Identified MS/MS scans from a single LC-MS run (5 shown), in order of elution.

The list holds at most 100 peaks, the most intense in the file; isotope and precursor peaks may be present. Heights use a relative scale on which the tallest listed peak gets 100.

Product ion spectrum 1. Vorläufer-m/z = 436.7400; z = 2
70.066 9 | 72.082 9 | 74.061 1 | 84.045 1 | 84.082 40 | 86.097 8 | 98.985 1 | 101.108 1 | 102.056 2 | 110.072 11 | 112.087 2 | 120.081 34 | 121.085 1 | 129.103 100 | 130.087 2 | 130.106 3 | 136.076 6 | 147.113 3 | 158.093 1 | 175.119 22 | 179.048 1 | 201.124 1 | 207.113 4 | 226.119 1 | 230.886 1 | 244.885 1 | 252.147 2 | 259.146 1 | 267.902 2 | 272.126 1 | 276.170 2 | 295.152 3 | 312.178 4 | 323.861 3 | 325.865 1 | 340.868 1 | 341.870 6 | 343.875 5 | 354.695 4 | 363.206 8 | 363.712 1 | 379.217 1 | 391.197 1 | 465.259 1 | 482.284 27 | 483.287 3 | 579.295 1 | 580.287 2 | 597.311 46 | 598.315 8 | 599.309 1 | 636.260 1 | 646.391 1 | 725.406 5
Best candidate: FKDGIHR
Assignment confidence: confident, 99%
PTMs: none | Share of listed intensity explained: 59% | Observed mass: 871.465 Da
Identified fragments: K-NH3 immonium at 84.082, L/I immonium at 86.097, K immonium at 101.108, H immonium at 110.072, R-NH3 immonium at 112.087, F immonium at 120.081, F immonium M+1 at 121.085, y1-NH3 at 158.093, y1 at 175.119, b2-NH3 at 259.146, b2 at 276.170, y2-NH3 at 295.152, y2 at 312.178, y6-NH3²⁺ at 354.695, y6²⁺ at 363.206, y6²⁺ M+1 at 363.712, b3 at 391.197, y4-NH3 at 465.259, y4 at 482.284, y4 M+1 at 483.287, y5-H2O at 579.295, y5-NH3 at 580.287, y5 at 597.311, y5 M+1 at 598.315, y6 at 725.406

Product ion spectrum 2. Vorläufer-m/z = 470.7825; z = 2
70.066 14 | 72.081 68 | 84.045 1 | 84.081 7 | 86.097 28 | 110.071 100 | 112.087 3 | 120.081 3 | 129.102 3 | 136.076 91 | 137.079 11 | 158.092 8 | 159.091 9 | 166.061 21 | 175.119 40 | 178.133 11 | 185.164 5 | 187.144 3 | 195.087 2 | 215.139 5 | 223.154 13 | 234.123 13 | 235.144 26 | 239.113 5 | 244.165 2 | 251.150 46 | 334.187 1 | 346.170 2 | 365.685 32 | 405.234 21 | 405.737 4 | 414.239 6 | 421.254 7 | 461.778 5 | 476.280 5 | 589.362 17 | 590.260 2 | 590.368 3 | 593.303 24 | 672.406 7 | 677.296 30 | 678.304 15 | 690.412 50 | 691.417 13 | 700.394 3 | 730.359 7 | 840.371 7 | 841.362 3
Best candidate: LHTILTSR
Assignment confidence: confident, 99%
PTMs: none | Share of listed intensity explained: 48% | Observed mass: 939.550 Da
Identified fragments: L/I immonium at 86.097, H immonium at 110.071, R-NH3 immonium at 112.087, y1-NH3 at 158.092, y1 at 175.119, int. TI-CO at 187.144, int. TI at 215.139, a2 at 223.154, int. HT at 239.113, b2 at 251.150, b3-H2O at 334.187, y3-NH3 at 346.170, y7-H2O²⁺ at 405.234, y7-H2O²⁺ M+1 at 405.737, y7²⁺ at 414.239, prec-H2O²⁺ at 461.778, y4 at 476.280, y5 at 589.362, y5 M+1 at 590.368, y6-H2O at 672.406, y6 at 690.412, y6 M+1 at 691.417

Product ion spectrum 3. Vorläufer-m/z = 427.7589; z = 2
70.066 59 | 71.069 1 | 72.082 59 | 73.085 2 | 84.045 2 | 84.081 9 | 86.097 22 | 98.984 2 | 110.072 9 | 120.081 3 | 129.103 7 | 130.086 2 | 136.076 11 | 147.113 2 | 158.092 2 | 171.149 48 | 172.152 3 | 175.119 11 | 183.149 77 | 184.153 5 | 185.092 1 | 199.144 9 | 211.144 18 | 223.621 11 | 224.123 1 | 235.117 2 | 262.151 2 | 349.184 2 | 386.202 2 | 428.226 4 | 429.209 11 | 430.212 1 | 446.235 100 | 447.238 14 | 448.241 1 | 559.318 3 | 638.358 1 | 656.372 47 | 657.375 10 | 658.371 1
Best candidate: VVPIPSSR
Assignment confidence: confident, 99%
PTMs: none | Share of listed intensity explained: 89% | Observed mass: 853.503 Da
Identified fragments: P immonium at 70.066, P immonium M+1 at 71.069, V immonium at 72.082, V immonium M+1 at 73.085, L/I immonium at 86.097, y1-NH3 at 158.092, a2 at 171.149, a2 M+1 at 172.152, y1 at 175.119, int. PI-CO at 183.149, int. PI-CO M+1 at 184.153, int. PS at 185.092, b2 at 199.144, int. PI at 211.144, y4²⁺ at 223.621, y4²⁺ M+1 at 224.123, y2 at 262.151, y3 at 349.184, y4-H2O at 428.226, y4 at 446.235, y4 M+1 at 447.238, y4 M+2 at 448.241, y5 at 559.318, y6-H2O at 638.358, y6 at 656.372, y6 M+1 at 657.375

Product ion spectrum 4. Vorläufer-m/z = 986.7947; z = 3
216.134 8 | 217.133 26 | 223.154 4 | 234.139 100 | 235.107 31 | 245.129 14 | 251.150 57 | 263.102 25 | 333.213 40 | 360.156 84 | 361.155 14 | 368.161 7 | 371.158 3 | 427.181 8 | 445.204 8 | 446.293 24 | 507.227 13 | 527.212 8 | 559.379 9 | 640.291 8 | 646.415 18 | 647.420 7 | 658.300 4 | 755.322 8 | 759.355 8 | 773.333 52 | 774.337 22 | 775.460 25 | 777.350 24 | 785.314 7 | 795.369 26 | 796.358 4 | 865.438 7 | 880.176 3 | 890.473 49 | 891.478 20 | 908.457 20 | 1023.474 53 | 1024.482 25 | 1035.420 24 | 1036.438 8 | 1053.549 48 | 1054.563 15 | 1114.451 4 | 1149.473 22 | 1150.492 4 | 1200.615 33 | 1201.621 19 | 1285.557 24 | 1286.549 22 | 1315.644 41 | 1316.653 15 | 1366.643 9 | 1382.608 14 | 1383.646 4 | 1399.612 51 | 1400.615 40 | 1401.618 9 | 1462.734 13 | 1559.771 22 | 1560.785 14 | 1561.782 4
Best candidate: IHPDGTSSIDFDNPFDFYDESLLVSK
Assignment confidence: confident, 99%
PTMs: none | Share of listed intensity explained: 72% | Observed mass: 2957.362 Da
Identified fragments: y2-H2O at 216.134, int. PF-CO at 217.133, a2 at 223.154, int. DF-CO at 235.107, int. PF at 245.129, b2 at 251.150, int. DF at 263.102, y3 at 333.213, int. PFD at 360.156, int. PDGT at 371.158, y4 at 446.293, int. PFDF at 507.227, y5 at 559.379, y6 at 646.415, y6 M+1 at 647.420, y7 at 775.460, b8-H2O at 777.350, int. PFDFYD at 785.314, b8 at 795.369, y8 at 890.473, y8 M+1 at 891.478, b9 at 908.457, b10 at 1023.474, b10 M+1 at 1024.482, y9 at 1053.549, y10 at 1200.615, y10 M+1 at 1201.621, b12 at 1285.557, y11 at 1315.644, y11 M+1 at 1316.653, b13-NH3 at 1382.608, b13 at 1399.612, b13 M+1 at 1400.615, b13 M+2 at 1401.618, y12 at 1462.734, y13 at 1559.771, y13 M+1 at 1560.785, y13 M+2 at 1561.782

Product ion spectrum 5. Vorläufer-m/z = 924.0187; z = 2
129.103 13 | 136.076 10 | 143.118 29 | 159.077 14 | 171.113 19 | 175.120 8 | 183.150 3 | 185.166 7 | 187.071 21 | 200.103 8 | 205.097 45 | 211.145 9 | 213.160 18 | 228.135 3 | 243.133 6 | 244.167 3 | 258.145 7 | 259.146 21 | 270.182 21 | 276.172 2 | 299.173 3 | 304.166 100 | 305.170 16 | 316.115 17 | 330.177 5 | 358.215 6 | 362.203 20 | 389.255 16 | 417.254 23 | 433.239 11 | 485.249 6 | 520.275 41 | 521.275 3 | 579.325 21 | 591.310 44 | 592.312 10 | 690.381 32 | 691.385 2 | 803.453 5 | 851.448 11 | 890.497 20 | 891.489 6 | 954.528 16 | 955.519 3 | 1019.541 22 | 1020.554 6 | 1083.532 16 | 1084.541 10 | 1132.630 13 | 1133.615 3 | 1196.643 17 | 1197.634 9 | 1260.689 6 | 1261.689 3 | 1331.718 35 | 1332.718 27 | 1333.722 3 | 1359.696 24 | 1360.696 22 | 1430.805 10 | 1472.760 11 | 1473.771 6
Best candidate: FGVLVAQLESIVASASQK
Assignment confidence: confident, 99%
PTMs: none | Share of listed intensity explained: 69% | Observed mass: 1846.023 Da
Identified fragments: y1-H2O at 129.103, int. VA-CO at 143.118, int. AS at 159.077, int. VA at 171.113, int. VL-CO at 185.166, int. AQ at 200.103, b2 at 205.097, int. VL at 213.160, int. LE at 243.133, y2-NH3 at 258.145, int. GVL at 270.182, a3 at 276.172, int. VAQ at 299.173, b3 at 304.166, b3 M+1 at 305.170, y3 at 362.203, a4 at 389.255, b4 at 417.254, y4 at 433.239, y5 at 520.275, y5 M+1 at 521.275, y6 at 591.310, y6 M+1 at 592.312, y7 at 690.381, y7 M+1 at 691.385, y8 at 803.453, y9 at 890.497, y10 at 1019.541, y11 at 1132.630, y12 at 1260.689, y12 M+1 at 1261.689, y13 at 1331.718, y13 M+1 at 1332.718, y13 M+2 at 1333.722, y14 at 1430.805

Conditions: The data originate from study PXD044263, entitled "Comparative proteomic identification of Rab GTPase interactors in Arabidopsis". The sample derives from Arabidopsis thaliana. Liquid-grown seedling roots treated with NAA; DTSSP crosslinking, microsome solubilisation in CHAPS, anti-GFP magnetic bead co-IP; short SDS-PAGE, in-gel trypsin digestion; C18 nanoLC 60 min gradient, Q Exactive HF, top-12 HCD. Sample conditions: strain: Col-0; material: roots; treatment: naphthyl acetic acid; dose: 5 µM; time: 3 days after treatment (17 days growth); medium: 0.3x Murashige and Skoog, 1% sucrose, liquid; extract: anti-GFP co-immunoprecipitation of crosslinked microsomes. Protein cleavage by trypsin.